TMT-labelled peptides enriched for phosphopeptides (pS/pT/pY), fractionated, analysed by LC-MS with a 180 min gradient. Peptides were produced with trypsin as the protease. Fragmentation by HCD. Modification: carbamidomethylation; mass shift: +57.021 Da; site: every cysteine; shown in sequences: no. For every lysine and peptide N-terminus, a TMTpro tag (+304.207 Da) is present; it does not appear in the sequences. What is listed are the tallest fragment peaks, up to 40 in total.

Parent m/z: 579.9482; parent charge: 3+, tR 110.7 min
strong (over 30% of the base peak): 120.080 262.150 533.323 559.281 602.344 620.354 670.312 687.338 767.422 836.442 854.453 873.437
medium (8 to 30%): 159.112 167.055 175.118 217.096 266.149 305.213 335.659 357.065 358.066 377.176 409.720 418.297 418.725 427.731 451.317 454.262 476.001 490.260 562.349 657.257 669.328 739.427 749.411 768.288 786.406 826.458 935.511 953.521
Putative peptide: IDSFSVQS[+79.9663]LDSR
Certainty: 0.99
Could also be: none
Mods: phosphorylation on S8; Theoretical neutral mass: 1736.8307 Da; Mass error: -4.5 ppm; Matched intensity: 79%; Bonds covered: 11 of 11; Order not fixed by the main ion series: none
Assignments: imm(F) 120.080, y1 175.118, y2 262.150, intact tag 305.213, y3 377.176, b1 418.297, y4 490.260, b2 533.323, y5-H3PO4 559.281, b3-H2O 602.344, b3 620.354, y5 657.257, y6-H3PO4 687.338, a4 739.427, b4-H2O 749.411, b4 767.422, y6-NH3 768.288, y7-H3PO4 786.406, a5 826.458, b5-H2O 836.442, b5 854.453, y8-H3PO4 873.437, b6-H2O 935.511, b6 953.521